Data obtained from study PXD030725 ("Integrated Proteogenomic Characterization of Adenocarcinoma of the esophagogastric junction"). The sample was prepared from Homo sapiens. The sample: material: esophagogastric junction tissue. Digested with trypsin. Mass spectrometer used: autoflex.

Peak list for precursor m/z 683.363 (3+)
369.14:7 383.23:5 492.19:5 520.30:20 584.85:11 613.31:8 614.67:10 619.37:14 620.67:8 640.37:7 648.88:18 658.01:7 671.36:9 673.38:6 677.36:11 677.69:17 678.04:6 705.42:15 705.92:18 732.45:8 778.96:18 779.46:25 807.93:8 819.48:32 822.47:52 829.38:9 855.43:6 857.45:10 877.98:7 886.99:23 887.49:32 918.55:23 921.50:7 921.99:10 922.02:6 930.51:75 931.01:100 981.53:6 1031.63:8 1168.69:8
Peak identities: {"383.23": "y3", "520.30": "y4", "619.37": "y5", "732.45": "y6", "819.48": "y7", "918.55": "y8", "1031.63": "y9", "1168.69": "y10", "584.85": "y10^2", "648.88": "y11^2", "705.42": "y12^2", "778.96": "y13^2", "822.47": "y14^2", "886.99": "y15^2", "930.51": "y16^2", "492.19": "b5", "640.37": "y11-17^2", "877.98": "y15-18^2", "921.50": "y16-18^2", "921.99": "y16-17^2", "677.36": "parent-18^3", "677.69": "parent-17^3", "705.92": "y12^2 isotope", "779.46": "y13^2 isotope", "887.49": "y15^2 isotope", "931.01": "y16^2 isotope"}
Putative peptide: STSESFIQHIVSLVHHVK, confident, 99%
Formula: C92H146N26O27 | From protein: Bcl-2-associated transcription factor 1 (BCLAF1, Q9NYF8) | Location: 600-617 | Protein's organism: Homo sapiens | Neutral mass: 2047.067 Da